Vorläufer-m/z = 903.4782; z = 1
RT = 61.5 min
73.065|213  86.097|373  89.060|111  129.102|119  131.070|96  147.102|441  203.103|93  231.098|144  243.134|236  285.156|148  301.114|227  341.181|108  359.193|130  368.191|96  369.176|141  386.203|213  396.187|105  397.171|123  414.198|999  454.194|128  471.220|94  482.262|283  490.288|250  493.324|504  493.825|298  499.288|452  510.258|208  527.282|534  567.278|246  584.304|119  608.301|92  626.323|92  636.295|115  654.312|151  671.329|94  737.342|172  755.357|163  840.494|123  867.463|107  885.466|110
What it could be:
1) LENGKETL, probability 85%
2) EIGNLEKT, probability 10%
Chemical formula: C38H66N10O15
Calculated monoisotopic mass: 902.4709 Da
Matched intensity: 39%
Bond coverage: 3 of 7
Observed mass: 902.471 Da
Residues the ladder does not order: L1-E2, N3-G4, K5-E6, T7-L8
Labelled peaks (best match):
73.065|213 [n/a]  86.097|373 [immonium L/I]  89.060|111 [n/a]  129.102|119 [n/a]  131.070|96 [n/a]  147.102|441 [n/a]  203.103|93 [n/a]  231.098|144 [n/a]  243.134|236 [b2]  285.156|148 [n/a]  301.114|227 [int ENG]  341.181|108 [int KET-H2O]  359.193|130 [int KET]  368.191|96 [n/a]  369.176|141 [n/a]  386.203|213 [a4]  396.187|105 [b4-H2O]  397.171|123 [b4-NH3]  414.198|999 [b4]  454.194|128 [n/a]  471.220|94 [n/a]  482.262|283 [n/a]  490.288|250 [y4]  493.324|504 [n/a]  493.825|298 [n/a]  499.288|452 [n/a]  510.258|208 [n/a]  527.282|534 [n/a]  567.278|246 [n/a]  584.304|119 [n/a]  608.301|92 [n/a]  626.323|92 [n/a]  636.295|115 [n/a]  654.312|151 [b6-NH3]  671.329|94 [b6]  737.342|172 [n/a]  755.357|163 [b7-NH3]  840.494|123 [n/a]  867.463|107 [n/a]  885.466|110 [p-H2O]

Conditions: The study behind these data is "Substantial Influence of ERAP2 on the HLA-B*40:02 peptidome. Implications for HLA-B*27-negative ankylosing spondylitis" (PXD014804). Material from Homo sapiens was analysed. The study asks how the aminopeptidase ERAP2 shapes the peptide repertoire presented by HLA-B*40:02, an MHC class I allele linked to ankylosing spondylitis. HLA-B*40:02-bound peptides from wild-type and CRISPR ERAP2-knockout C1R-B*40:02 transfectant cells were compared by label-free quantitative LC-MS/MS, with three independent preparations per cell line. Sample details: strain: HMy2.C1R transfected with HLA-B*40:02; material: B lymphoblastoid cells; extract: HLA class I-bound peptides (W6/32 immunoaffinity, acid elution). Note that the peptides were measured with no protease digestion. Instrument: Q Exactive (fragmentation by HCD).